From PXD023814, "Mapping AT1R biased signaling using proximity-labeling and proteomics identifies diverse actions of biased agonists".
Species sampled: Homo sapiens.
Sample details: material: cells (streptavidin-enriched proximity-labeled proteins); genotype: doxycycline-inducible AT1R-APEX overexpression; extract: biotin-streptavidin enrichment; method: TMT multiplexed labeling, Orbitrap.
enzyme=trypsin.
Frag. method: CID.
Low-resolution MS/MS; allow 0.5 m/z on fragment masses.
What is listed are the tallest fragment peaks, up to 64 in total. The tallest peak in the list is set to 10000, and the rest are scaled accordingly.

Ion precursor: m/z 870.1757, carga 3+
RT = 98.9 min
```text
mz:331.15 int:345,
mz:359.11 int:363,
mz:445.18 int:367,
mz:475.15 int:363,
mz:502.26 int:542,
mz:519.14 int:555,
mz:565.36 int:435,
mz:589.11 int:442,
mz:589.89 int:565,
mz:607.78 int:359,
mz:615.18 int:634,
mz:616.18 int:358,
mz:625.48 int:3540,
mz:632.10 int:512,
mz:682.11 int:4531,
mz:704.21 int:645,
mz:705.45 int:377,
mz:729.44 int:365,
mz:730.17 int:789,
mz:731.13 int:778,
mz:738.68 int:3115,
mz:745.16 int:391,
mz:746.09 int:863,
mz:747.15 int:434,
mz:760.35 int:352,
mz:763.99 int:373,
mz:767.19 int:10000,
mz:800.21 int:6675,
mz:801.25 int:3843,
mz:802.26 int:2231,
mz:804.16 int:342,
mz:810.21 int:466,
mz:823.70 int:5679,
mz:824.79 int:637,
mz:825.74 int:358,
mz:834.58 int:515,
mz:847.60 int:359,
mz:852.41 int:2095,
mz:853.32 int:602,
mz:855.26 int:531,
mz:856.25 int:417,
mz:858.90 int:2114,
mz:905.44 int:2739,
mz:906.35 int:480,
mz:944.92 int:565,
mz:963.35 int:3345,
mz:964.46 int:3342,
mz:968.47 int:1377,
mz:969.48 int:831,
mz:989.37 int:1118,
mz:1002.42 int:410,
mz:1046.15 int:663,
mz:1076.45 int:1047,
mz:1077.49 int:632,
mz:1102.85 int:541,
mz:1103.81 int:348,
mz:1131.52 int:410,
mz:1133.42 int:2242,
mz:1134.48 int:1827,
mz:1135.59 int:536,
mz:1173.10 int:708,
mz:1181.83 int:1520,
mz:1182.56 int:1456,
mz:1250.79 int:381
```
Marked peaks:
| m/z | ion |
|---|---|
| 359.11 | y_3 |
| 519.14 | y_4 |
| 625.48 | b_11^2 |
| 682.11 | b_12^2 |
| 738.68 | b_13^2 |
| 767.19 | b_14^2 |
| 800.21 | y_7 |
| 801.25 | y_7+i |
| 823.70 | b_15^2 |
| 905.44 | b_16^2 |
| 963.35 | y_8 |
| 968.47 | b_8 |
| 969.48 | b_8+i |
| 989.37 | b_18^2 |
| 1076.45 | y_9 |
| 1077.49 | y_9+i |
| 1133.42 | y_10 |
| 1134.48 | y_10+i |
Candidate peptides:
- (+229.16)-LGEVGVALPLALLGLYPALC(+57.02)SPR [0.90]
Modifications: a TMT 6/10/11-plex tag on the N-terminus and carbamidomethylation on C20; Molecular formula: C118[13C]4H203N28[15N]O31S; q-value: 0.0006; Source protein: Proline-rich transmembrane protein 4 (PRRT4, C9JH25); Residues: 606-628; Species: Homo sapiens; Stretches of unproven order: L1-L8, P9-A11, P17-A18, S21-R23